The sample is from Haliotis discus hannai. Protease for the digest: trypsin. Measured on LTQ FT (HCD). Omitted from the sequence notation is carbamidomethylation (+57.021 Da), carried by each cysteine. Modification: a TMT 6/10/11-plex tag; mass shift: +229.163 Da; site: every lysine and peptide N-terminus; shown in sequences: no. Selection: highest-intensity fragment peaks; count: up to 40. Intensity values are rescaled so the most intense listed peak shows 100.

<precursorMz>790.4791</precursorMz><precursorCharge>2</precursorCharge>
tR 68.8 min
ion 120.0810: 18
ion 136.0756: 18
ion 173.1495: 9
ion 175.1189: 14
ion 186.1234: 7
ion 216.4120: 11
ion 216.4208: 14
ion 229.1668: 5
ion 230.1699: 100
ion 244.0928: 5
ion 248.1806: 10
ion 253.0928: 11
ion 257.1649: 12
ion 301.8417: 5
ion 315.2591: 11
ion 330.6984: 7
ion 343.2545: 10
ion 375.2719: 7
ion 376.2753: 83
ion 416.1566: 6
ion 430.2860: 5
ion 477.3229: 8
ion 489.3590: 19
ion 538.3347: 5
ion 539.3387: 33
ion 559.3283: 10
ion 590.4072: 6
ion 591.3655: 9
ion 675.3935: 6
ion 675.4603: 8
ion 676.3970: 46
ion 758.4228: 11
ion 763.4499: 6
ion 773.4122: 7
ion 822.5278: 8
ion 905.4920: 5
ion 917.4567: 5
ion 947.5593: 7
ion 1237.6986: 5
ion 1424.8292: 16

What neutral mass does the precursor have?
In daltons, 1578.944, from (m/z − 1.00728) × 2.

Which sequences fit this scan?
ISEAQFSVLK
Probability correct: 0.99

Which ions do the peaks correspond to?
230.1699 whole tag, 376.2753 y1, 489.3590 y2, 120.0810 F immonium, 315.2591 a1, 758.4228 b5, 559.3283 b3, 343.2545 b1, 822.5278 y5, 675.4603 y4, 430.2860 b2, 1237.6986 y9, 905.4920 b6